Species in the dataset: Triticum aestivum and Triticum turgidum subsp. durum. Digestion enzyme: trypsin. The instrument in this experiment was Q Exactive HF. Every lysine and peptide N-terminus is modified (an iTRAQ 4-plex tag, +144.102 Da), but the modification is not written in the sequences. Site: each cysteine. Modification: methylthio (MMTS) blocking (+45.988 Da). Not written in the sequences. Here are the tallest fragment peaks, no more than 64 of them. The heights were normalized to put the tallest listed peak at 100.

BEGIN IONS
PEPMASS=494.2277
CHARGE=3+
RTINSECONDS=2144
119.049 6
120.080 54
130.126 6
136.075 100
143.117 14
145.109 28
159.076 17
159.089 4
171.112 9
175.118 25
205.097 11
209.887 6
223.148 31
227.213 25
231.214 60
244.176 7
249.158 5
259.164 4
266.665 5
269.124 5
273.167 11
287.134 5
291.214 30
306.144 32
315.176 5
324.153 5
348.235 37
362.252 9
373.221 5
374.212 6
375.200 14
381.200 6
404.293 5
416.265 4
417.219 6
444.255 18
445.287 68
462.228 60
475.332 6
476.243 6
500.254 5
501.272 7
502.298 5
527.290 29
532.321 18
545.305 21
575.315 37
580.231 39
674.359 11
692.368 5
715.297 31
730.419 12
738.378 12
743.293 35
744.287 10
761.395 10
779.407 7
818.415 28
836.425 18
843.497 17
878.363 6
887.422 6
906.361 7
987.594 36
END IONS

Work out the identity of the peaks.
175.118 → y1
375.200 → y3
462.228 → y4
575.315 → y5
738.378 → y6
273.167 → b1
374.212 → b2
580.231 → b4
743.293 → b5
906.361 → b6
287.134 → y2-NH3
715.297 → a5
878.363 → a6
136.075 → immonium Y
145.109 → cleaved tag

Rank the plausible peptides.
QTCGYYLSAER
Posterior probability: 99%
Looks chimeric with: VEATFSGLSPGK/3 at m/z 494.28, with y1 291.214, y2 348.235, b2 373.221, b3 444.255, y3 445.287, y4 532.321, b4 545.305, b5 692.368, b6 779.407, b7 836.425